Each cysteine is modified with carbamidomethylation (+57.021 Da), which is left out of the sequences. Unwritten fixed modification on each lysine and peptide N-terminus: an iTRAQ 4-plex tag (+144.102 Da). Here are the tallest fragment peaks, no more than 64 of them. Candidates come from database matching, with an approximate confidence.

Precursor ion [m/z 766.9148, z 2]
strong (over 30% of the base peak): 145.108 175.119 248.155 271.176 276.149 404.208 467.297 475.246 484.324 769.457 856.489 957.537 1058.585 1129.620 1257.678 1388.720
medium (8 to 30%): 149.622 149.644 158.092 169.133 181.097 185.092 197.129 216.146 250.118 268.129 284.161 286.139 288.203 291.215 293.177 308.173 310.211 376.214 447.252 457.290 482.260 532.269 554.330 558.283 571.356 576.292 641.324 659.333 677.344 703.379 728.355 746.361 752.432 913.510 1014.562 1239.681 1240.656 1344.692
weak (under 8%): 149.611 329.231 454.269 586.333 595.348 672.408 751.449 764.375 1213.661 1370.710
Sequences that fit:
#1 MQATTSPTSPVIR (99%)
Modified residues: only the fixed ones
Precursor error: +0.0 ppm
Intensity explained: 80%
Protein's organism: Mus musculus
Peak identities: tag ion = 145.108; y1+ = 175.119; y7+ = 769.457; b2+ = 404.208; b1+ = 276.149; b3+ = 475.246; y10+ = 1058.585; y11+ = 1129.620; y4-NH3+ = 467.297; y9+ = 957.537; y8+ = 856.489; y12+ = 1257.678; a1+ = 248.155; y4+ = 484.324; y2-NH3+ = 271.176; b4-H2O+ = 558.283; internal PV = 197.129; y12-NH3+ = 1240.656; internal TSP-H2O = 268.129; y5+ = 571.356; y7-NH3+ = 752.432; a3+ = 447.252; internal SPV = 284.161; internal PTSPV = 482.260; b4+ = 576.292; internal PV-CO = 169.133; internal TSP = 286.139; internal PVI = 310.211; a2+ = 376.214; b6-H2O+ = 746.361; internal SP = 185.092; y1-NH3+ = 158.092; b5-H2O+ = 659.333; y2+ = 288.203; y5-NH3+ = 554.330; b5+ = 677.344; y6+ = 672.408; y7-H2O+ = 751.449; b6+ = 764.375; internal PTSPVI = 595.348

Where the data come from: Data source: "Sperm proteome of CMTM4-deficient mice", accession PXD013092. The sample material stems from Mus musculus. The sample: material: sperm; itraq mix: Cmtm4 knockout and wild type. Digest: trypsin. What were the spectra measured on? Q Exactive.